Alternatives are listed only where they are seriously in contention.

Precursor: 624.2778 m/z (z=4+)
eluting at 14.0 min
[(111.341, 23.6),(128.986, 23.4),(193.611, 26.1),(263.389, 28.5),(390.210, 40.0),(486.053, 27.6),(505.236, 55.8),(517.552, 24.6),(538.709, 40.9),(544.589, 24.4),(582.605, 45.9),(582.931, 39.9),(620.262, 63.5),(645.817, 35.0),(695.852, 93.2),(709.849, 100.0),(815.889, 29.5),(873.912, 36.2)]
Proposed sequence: HAADAARRPGATDGAPDDEDDGASR (prob. 0.90)
PTMs: none
Calculated mass: 2493.0865 Da
Bonds covered: 7 of 24
What each peak is:
y4: 390.210
y5: 505.236
y10 2+: 538.709
b18 3+: 582.605
y6: 620.262
b13 2+: 645.817
b15 2+: 709.849
b17 2+: 815.889

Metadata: The study covers Homo sapiens and Mus musculus. The sample: strain: C57BL/6; material: cerebellum; genotype: wild type; extract: whole tissue lysate (8 M urea); method: Orbitrap Exploris 480. Digested with trypsin. The experiment used HCD for fragmentation.